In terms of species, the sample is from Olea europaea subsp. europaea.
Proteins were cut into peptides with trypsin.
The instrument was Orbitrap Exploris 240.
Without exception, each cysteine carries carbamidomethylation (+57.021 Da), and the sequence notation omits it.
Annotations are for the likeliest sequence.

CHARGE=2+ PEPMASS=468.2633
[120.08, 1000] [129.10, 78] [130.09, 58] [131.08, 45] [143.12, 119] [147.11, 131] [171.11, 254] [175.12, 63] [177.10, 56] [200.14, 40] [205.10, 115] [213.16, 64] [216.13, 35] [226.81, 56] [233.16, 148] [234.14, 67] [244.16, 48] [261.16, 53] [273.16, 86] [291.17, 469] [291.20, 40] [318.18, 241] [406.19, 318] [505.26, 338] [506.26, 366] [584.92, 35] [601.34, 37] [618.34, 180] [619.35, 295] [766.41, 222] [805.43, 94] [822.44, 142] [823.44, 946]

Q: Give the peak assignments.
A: 120.08: F immonium, 129.10: y1-18, 130.09: y1-17, 143.12: a2, 147.11: y1, 171.11: b2, 177.10: internal-GF-28, 205.10: internal-GF, 213.16: internal-LV, 216.13: y2-18, 234.14: y2, 273.16: y3-18, 291.17: y3, 318.18: b3, 406.19: y4, 505.26: y5, 822.44: y8

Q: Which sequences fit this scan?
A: {"IGFLVDGSK": "very strong"}

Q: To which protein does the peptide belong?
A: Beta-xylosidase alpha-L-arabinofuranosidase 2-like (OLEA9_A062204, A0A8S0P6X0), residues 75 to 83.